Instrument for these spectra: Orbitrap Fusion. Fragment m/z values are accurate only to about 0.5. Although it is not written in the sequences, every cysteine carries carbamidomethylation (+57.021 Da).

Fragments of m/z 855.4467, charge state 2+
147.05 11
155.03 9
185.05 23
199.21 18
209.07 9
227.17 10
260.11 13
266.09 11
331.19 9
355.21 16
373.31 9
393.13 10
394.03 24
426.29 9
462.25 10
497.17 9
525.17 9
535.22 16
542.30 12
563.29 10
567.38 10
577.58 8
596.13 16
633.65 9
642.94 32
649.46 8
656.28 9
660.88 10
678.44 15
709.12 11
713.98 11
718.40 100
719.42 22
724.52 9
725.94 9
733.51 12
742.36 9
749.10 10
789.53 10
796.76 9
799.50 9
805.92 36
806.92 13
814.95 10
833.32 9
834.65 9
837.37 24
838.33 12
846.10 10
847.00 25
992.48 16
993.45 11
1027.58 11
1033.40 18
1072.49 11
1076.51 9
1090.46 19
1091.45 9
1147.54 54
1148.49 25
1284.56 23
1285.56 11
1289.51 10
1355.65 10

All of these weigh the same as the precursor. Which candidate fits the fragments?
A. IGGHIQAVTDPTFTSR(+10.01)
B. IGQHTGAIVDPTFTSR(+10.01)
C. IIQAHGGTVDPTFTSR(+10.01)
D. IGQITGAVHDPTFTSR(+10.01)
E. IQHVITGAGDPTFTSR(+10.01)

IIQAHGGTVDPTFTSR(+10.01) (C).

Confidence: 0.99
Ion assignments: y6 at 718.40 | y11 at 1147.54 | y12++ at 642.94 | y11 isotope at 1148.49 | y1 at 185.05 | y12 at 1284.56 | y6 isotope at 719.42 | y10 at 1090.46 | a2 at 199.21 | y9 at 1033.40 | b3 at 355.21 | b10 at 992.48 | a5 at 535.22 | y13++ at 678.44 | b10 isotope at 993.45 | b11-NH3 or y10-H2O at 1072.49 | y12 isotope at 1285.56 | b2 at 227.17 | y13 at 1355.65 | b5 at 563.29 | b4 at 426.29 | b2-H2O at 209.07 | y10 isotope at 1091.45 | y7 at 833.32 | y14++ at 742.36 | y3 at 373.31